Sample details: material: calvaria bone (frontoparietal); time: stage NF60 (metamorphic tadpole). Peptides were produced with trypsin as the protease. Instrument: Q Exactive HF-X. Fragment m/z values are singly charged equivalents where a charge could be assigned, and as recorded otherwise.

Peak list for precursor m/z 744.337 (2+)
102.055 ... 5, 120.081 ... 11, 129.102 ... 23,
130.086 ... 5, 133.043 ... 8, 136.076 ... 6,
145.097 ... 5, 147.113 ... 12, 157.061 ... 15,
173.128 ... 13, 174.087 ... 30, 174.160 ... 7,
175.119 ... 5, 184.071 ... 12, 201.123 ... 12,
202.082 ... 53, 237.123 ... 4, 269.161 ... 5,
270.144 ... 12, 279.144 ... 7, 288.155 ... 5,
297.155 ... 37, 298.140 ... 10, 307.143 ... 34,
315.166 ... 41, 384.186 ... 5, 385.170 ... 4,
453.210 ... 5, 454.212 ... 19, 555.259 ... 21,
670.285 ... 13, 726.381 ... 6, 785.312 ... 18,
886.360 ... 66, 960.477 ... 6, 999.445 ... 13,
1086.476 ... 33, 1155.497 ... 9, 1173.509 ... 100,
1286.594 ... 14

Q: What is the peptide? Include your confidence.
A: NSISSITDDTFC[+57.0215]K
Est. probability: 0.99

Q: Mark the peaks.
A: y1 +K 147.113, y2 +C[+57.0215] 307.143, y3 +F 454.212, y4 +T 555.259, y5 +D 670.285, y6 +D 785.312, y7 +T 886.360, y8 +I 999.445, y9 +S 1086.476, y10 +S 1173.509, y11 +I 1286.594, b2 +NS 202.082, b3 +I 315.166, y1-H2O 129.102, y1-NH3 130.086, y10-H2O 1155.497, b2-H2O 184.071, b3-H2O 297.155, b3-NH3 298.140, b4-H2O 384.186, b4-NH3 385.170, a2 174.087, int SI-CO 173.128, int SI 201.123, int SIS-H2O 270.144, int SIS 288.155, imm. F 120.081, imm. C(cam) 133.043

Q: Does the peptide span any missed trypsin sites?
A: Zero.